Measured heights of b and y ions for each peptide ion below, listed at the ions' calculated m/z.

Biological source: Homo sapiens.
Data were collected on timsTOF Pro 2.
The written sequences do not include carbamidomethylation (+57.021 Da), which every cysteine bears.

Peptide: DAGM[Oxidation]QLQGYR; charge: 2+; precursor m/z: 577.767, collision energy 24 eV
523.262=45% [y4]
636.346=51% [y5]
760.329=100% [b7]
764.405=55% [y6]
817.351=56% [b8]

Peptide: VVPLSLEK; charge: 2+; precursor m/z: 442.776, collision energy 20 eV
276.155=100% [y2]
296.197=54% [b3]
389.239=37% [y3]
409.281=52% [b4]
476.271=65% [y4]
496.313=56% [b5]
609.397=24% [b6]
738.440=27% [b7]
785.477=19% [y7]

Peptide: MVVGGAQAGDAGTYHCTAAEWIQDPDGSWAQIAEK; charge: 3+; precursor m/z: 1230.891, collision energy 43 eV
387.206=43% [b4]
515.265=20% [b6]
588.335=45% [y5]
643.323=38% [b7]
659.372=34% [y6]
714.360=27% [b8]
872.420=100% [y15++]
974.420=35% [b20++]
1104.532=5% [y10]
1201.585=62% [y11]
1444.670=62% [y13]
1557.754=80% [y14]

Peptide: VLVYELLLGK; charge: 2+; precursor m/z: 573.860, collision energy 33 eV
317.218=71% [y3]
430.302=53% [y4]
543.386=40% [y5]
672.429=40% [y6]
717.418=47% [b6]
835.492=41% [y7]
934.561=100% [y8]
1047.645=13% [y9]

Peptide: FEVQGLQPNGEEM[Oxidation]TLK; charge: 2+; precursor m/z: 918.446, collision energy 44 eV
277.118=51% [b2]
376.187=16% [b3]
504.245=73% [b4]
508.280=20% [y4]
561.267=34% [b5]
637.323=26% [y5]
674.351=24% [b6]
802.409=29% [b7]
823.387=3% [y7]
937.430=32% [y8]
1013.505=27% [b9]
1034.482=100% [y9]
1162.541=19% [y10]
1275.625=25% [y11]
1332.646=18% [y12]

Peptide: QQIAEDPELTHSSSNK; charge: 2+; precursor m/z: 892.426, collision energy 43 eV
257.124=52% [b2]
370.208=34% [b3]
435.220=50% [y4]
522.252=45% [y5]
570.288=32% [b5]
659.311=22% [y6]
685.315=44% [b6]
760.358=46% [y7]
873.442=22% [y8]
911.411=100% [b8]
1002.485=41% [y9]
1024.495=26% [b9]
1099.538=40% [y10]
1214.565=50% [y11]
1343.607=35% [y12]
1414.645=52% [y13]

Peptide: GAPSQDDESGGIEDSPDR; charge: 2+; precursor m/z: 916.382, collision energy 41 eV
387.199=9% [y3]
474.231=100% [y4]
589.258=59% [y5]
671.263=56% [b7]
718.300=25% [y6]
800.306=68% [b8]
887.338=72% [b9]
888.406=43% [y8]
944.359=57% [b10]
945.427=77% [y9]
1032.459=51% [y10]
1161.502=75% [y11]
1276.529=46% [y12]
1391.556=15% [y13]

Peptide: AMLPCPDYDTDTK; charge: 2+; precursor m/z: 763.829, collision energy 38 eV
573.252=63% [b5]
579.262=100% [y5]
742.325=86% [y6]
857.352=62% [y7]
954.405=90% [y8]
1114.436=22% [y9]
1211.489=81% [y10]
1324.573=26% [y11]